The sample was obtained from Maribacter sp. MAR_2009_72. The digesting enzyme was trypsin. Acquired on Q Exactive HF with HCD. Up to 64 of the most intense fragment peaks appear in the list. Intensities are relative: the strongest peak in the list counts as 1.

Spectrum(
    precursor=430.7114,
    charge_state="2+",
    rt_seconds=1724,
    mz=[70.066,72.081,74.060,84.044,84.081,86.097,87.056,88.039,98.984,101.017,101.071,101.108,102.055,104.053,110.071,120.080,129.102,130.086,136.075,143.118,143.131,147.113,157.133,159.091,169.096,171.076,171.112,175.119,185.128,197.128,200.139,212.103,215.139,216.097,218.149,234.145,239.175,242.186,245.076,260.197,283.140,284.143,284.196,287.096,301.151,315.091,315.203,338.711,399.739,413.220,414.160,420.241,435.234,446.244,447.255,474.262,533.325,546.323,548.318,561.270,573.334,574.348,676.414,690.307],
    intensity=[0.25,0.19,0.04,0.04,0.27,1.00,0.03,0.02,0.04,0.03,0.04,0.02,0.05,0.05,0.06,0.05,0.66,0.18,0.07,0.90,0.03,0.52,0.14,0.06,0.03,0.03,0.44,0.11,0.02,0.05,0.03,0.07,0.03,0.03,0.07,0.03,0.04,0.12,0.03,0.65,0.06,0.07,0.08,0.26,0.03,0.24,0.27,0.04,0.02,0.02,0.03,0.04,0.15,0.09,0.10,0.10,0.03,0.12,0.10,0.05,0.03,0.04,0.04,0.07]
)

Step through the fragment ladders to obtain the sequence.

For precursor m/z 430.7114 and charge 2+: neutral mass 859.408 Da.

Beginning at water plus a proton (19.018), read the y ions from the C-terminus:
y1 147.113: +128.095 = K
y2 218.149: +71.036 = A
y3 315.203: +97.054 = P
y4 446.244: +131.041 = M
y5 561.270: +115.026 = D
y6 690.307: +129.037 = E
Mass difference, last y ion to MH+: 170.11 = a gap consistent with A + V, or G + L/I

So far the sequence reads {170.11}EDMPAK, with masses in place of the unread parts.

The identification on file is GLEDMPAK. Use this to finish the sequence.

- GL: calculated 170.106, observed 170.11
The whole peptide comes to 859.411 Da, against 859.408 measured.

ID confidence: very strong, 99%
Peaks accounted for: Imm-P at 70.066, Imm-E-H2O at 84.044, Imm-K-NH3 at 84.081, Imm-L/I at 86.097, Imm-D at 88.039, Imm-K at 101.108, Imm-E at 102.055, Imm-M at 104.053, y1-H2O at 129.102, y1-NH3 at 130.086, a2 at 143.118, y1 at 147.113, int PA at 169.096, b2 at 171.112, y2-H2O at 200.139, y2 at 218.149, int ED at 245.076, y3 at 315.203, y4 at 446.244, y5 at 561.270, y6 at 690.307